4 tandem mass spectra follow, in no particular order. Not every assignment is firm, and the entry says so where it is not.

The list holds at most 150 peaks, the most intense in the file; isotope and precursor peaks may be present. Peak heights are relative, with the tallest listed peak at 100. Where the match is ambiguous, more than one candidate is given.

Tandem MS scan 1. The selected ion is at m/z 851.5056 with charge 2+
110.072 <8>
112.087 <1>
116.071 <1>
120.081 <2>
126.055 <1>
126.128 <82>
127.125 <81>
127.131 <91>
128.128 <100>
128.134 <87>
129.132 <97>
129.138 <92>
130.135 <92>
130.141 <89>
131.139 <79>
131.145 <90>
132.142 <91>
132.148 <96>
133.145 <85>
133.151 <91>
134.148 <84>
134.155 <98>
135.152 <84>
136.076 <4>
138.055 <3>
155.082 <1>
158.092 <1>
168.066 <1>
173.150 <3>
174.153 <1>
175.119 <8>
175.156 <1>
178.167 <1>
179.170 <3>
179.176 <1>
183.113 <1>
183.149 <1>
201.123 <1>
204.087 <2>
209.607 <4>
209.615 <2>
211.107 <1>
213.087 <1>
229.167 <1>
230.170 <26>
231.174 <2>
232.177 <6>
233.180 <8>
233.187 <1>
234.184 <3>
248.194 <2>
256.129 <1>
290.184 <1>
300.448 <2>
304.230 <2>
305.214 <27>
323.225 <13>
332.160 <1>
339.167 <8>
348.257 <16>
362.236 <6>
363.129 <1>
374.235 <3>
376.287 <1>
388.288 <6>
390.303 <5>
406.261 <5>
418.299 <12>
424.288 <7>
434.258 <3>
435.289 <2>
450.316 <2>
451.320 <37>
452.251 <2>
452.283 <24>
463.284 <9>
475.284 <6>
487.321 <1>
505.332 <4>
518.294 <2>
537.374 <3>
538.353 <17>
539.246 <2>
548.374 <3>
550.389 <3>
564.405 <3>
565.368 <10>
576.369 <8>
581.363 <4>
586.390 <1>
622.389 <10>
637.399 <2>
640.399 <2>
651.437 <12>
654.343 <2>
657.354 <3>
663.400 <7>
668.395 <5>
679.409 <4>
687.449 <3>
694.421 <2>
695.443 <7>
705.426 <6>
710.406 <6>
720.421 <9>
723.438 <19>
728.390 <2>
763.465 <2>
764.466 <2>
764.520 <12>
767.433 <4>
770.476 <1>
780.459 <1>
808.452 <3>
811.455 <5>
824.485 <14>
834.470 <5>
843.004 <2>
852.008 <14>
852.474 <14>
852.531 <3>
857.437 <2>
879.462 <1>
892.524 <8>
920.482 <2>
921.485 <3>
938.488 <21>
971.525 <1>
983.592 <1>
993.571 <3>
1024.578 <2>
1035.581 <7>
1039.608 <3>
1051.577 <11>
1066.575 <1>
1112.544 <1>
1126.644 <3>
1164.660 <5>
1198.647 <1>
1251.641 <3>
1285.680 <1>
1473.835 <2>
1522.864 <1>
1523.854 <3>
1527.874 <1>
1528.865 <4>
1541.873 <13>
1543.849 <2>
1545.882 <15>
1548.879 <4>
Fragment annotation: reporter (126.128), reporter (127.125), reporter (127.131), reporter (128.128), reporter (128.134), reporter (129.132), reporter (129.138), reporter (130.135), reporter (130.141), reporter (131.139), reporter (131.145), reporter (132.142), reporter (132.148), reporter (133.145), reporter (133.151), reporter (134.148), reporter (134.155), reporter (135.152), whole tag (305.214), b1 (362.236), int. SGW(+31.99) (363.129), a2 (435.289), y1 (451.320), b2 (463.284), y2 (538.353), a3 (548.374), b3 (576.369), y3 (651.437), b4 (663.400), b5 (720.421), y4 (764.520), b6-H2O (920.482), b6 (938.488), y6 (1039.608), b7 (1051.577), y7 (1126.644), b8 (1164.660)
Peptide: (+304.21)-GTLSGW(+31.99)ILSK(+304.21)
Confidence: 0.90
PTMs: a TMTpro tag on the N-terminus, dioxidation on W6 and a TMTpro tag on K10
Cleavages seen: 9 of 9
Taxon: Homo sapiens
Measured neutral mass: 1700.997 Da
Order not fixed by the main ion series: none

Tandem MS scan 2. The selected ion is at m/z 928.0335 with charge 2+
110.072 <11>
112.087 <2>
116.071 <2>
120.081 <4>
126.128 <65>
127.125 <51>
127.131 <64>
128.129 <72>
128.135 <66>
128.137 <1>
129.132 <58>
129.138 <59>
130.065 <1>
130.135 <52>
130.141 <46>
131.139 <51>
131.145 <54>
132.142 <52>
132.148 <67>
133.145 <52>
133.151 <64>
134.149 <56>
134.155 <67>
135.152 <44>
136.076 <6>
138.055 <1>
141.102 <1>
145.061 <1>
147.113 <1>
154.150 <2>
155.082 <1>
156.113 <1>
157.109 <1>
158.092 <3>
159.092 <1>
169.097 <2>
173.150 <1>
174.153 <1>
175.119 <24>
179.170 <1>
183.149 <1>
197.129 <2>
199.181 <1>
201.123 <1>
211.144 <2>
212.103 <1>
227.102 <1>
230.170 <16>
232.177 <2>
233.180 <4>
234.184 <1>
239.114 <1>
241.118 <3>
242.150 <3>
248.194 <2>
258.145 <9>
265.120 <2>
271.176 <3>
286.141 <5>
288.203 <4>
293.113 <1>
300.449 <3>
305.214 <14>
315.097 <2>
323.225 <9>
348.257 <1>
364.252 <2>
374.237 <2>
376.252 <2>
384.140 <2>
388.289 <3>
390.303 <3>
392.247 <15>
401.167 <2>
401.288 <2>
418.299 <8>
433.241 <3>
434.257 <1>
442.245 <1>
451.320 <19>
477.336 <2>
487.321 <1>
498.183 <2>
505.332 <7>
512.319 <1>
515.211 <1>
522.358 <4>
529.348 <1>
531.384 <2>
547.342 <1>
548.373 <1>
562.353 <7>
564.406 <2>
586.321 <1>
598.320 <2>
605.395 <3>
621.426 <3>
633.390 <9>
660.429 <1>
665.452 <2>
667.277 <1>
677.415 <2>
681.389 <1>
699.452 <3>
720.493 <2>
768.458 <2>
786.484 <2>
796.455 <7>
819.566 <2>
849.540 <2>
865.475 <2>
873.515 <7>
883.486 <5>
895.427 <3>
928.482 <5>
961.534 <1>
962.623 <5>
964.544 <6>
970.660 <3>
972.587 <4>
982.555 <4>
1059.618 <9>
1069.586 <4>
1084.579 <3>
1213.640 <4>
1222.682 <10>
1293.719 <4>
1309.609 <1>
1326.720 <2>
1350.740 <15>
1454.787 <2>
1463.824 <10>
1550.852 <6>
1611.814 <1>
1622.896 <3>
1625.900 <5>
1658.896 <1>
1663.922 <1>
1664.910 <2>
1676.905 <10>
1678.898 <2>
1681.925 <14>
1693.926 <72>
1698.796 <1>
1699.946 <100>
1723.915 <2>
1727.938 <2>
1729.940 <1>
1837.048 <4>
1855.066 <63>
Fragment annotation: imm(R-NH3) (112.087), reporter (126.128), reporter (127.125), reporter (127.131), reporter (128.129), reporter (128.135), reporter (128.137), reporter (129.132), reporter (129.138), reporter (130.135), reporter (130.141), reporter (131.139), reporter (131.145), reporter (132.142), reporter (132.148), reporter (133.145), reporter (133.151), reporter (134.149), reporter (134.155), reporter (135.152), imm(Y) (136.076), y1-H2O (157.109), y1-NH3 (158.092), y1 (175.119), int. LGA (242.150), int. SGI (258.145), y2-NH3 (271.176), y2 (288.203), whole tag (305.214), a1 (364.252), b1 (392.247), y3 (401.288), a2 (477.336), b2-H2O (487.321), b2 (505.332), y4-NH3 (512.319), y4 (529.348), b3 (562.353), a4 (605.395), b4 (633.390), y6 (699.452), a5 (768.458), y7 (786.484), b5 (796.455), b6-H2O (865.475), y8 (873.515), b6 (883.486), b7-H2O (964.544), y9 (972.587), b7 (982.555), y10 (1059.618), b8 (1069.586), b10 (1213.640), y11 (1222.682), y12 (1293.719), b11 (1326.720), y13 (1350.740), b12 (1454.787), y14 (1463.824), b13-NH3 (1550.852), b14-NH3 (1663.922), precursor (1855.066)
Peptide: (+304.21)-SLGAYSVSSGIQLIR
Confidence: 0.99
PTMs: a TMTpro tag on the N-terminus
Cleavages seen: 14 of 14
Taxon: Homo sapiens
Measured neutral mass: 1854.052 Da
Termini: one end was not made by the enzyme
Order not fixed by the main ion series: none

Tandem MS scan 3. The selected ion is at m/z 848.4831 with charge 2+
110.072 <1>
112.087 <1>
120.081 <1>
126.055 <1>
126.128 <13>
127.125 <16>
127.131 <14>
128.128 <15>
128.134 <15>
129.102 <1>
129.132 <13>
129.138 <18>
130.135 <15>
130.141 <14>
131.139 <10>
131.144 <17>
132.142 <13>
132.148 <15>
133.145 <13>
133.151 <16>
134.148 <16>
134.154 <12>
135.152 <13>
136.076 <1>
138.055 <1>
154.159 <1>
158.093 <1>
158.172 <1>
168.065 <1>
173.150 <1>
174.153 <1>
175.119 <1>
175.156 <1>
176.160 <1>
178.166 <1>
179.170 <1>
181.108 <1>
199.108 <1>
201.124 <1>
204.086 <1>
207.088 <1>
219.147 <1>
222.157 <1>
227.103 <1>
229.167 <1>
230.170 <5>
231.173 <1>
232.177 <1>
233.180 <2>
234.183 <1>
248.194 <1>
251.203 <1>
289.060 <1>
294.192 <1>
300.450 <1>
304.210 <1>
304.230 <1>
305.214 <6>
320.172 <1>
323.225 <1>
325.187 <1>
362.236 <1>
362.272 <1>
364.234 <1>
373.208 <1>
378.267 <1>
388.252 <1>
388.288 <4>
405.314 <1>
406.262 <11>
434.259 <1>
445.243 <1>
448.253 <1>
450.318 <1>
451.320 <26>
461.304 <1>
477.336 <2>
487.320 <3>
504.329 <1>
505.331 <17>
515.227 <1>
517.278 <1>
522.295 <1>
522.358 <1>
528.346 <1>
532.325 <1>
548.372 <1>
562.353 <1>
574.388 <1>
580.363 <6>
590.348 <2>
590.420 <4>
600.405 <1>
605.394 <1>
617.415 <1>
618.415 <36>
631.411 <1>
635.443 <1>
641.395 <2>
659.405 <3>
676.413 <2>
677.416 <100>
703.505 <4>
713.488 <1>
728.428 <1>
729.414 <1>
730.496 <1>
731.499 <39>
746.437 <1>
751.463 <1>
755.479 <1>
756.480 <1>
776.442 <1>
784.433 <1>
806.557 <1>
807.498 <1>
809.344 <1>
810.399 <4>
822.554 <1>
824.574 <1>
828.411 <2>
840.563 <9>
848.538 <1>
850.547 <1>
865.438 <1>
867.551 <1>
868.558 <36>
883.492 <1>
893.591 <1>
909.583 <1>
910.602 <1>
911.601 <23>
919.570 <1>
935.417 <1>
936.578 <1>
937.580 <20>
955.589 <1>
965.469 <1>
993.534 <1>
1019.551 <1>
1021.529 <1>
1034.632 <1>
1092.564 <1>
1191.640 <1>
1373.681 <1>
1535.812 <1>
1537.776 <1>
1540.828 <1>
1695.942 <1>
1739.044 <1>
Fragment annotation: imm(H) (110.072), reporter (126.128), reporter (127.125), reporter (127.131), reporter (128.128), reporter (128.134), reporter (129.132), reporter (129.138), reporter (130.135), reporter (130.141), reporter (131.139), reporter (131.144), reporter (132.142), reporter (132.148), reporter (133.145), reporter (133.151), reporter (134.148), reporter (134.154), reporter (135.152), int. PE-CO (199.108), int. PE (227.103), int. HC(+47.98) (289.060), whole tag (305.214), int. LIH (364.234), a1 (378.267), b1 (406.262), y1 (451.320), a2 (477.336), b2-H2O (487.320), b2 (505.331), int. LIHC(+47.98) (515.227), y2-H2O (562.353), y2 (580.363), a3 (590.420), b3-H2O (600.405), b3 (618.415), y3-H2O (659.405), y3 (677.416), a4 (703.505), b4-H2O (713.488), b4 (731.499), y4-H2O (810.399), y4 (828.411), a5 (840.563), b5-H2O (850.547), b5 (868.558), y5 (965.469), b6 (1019.551), y7 (1191.640)
Peptide: (+304.21)-TVLIHC(+47.98)PEK(+304.21)
Confidence: 0.90
PTMs: a TMTpro tag on the N-terminus, trioxidation on C6 and a TMTpro tag on K9
Cleavages seen: 8 of 8
Taxon: Homo sapiens
Measured neutral mass: 1694.952 Da
Order not fixed by the main ion series: none

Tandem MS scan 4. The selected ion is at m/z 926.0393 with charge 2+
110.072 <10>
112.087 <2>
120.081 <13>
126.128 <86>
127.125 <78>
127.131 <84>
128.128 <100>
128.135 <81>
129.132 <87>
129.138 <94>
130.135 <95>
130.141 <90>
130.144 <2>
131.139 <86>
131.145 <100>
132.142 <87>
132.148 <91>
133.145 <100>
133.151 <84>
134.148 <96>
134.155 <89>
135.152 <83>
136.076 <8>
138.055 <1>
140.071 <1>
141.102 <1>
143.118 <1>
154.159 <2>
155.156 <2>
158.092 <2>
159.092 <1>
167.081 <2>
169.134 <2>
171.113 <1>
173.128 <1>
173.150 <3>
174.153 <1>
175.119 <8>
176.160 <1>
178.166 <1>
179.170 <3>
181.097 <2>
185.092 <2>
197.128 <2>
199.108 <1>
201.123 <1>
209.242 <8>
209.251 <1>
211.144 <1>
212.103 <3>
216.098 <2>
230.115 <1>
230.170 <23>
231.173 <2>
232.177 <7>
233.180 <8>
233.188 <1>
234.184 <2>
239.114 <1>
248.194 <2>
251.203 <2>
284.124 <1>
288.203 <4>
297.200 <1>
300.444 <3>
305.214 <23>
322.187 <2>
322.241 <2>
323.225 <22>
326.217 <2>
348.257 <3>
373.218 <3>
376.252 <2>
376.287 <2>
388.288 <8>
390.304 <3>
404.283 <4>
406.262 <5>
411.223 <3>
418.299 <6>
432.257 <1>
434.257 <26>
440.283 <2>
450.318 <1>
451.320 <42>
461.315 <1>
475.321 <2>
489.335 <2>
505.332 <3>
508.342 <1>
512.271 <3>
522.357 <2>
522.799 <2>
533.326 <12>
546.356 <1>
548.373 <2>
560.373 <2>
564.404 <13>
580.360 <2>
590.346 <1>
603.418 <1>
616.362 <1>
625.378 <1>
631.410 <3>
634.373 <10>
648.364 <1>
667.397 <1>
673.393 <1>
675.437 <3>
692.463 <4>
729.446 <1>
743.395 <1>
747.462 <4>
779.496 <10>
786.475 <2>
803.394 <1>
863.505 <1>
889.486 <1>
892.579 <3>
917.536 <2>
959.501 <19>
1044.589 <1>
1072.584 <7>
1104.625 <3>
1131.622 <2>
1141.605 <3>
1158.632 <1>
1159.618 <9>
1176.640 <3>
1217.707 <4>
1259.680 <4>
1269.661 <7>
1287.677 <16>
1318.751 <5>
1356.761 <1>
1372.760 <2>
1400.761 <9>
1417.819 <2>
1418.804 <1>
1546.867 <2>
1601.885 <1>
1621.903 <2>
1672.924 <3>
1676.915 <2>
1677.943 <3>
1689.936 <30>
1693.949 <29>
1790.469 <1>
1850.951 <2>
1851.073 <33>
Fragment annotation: reporter (126.128), reporter (127.125), reporter (127.131), reporter (128.128), reporter (128.135), reporter (129.132), reporter (129.138), reporter (130.135), reporter (130.141), reporter (130.144), reporter (131.139), reporter (131.145), reporter (132.142), reporter (132.148), reporter (133.145), reporter (133.151), reporter (134.148), reporter (134.155), reporter (135.152), whole tag (305.214), a1 (406.262), int. VTLD(-18.01) (411.223), b1 (434.257), y1 (451.320), a2 (505.332), b2 (533.326), y2 (564.404), b3-H2O (616.362), b3 (634.373), y3-NH3 (675.437), y3 (692.463), b4-H2O (729.446), b4 (747.462), y4 (779.496), y5 (892.579), precursor-NH3^2 (917.536), b6 (959.501), a7 (1044.589), b7 (1072.584), y7 (1104.625), a8 (1131.622), b8-H2O (1141.605), b8 (1159.618), y8 (1217.707), a9 (1259.680), b9-H2O (1269.661), b9 (1287.677), y9 (1318.751), a10 (1372.760), b10 (1400.761), y10 (1417.819), precursor (1851.073)
Peptide: (+304.21)-EVTLD(-18.01)DISQIK(+304.21)
Confidence: 0.45
Lower-ranked matches: (+304.21)-EVTLDD(-18.01)ISQIK(+304.21) (0.45)
Taxon: Homo sapiens
Measured neutral mass: 1850.064 Da

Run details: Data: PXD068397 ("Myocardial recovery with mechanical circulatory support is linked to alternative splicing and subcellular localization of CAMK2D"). The sample derives from Homo sapiens. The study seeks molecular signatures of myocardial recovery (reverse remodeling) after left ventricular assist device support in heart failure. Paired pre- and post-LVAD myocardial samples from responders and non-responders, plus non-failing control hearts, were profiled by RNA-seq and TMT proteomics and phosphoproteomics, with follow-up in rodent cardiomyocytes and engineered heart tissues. The protease used was trypsin. Which instrument? Q Exactive HF-X. These are deconvoluted peaks, so an ion of higher charge, the precursor included, can appear at its 1+ m/z.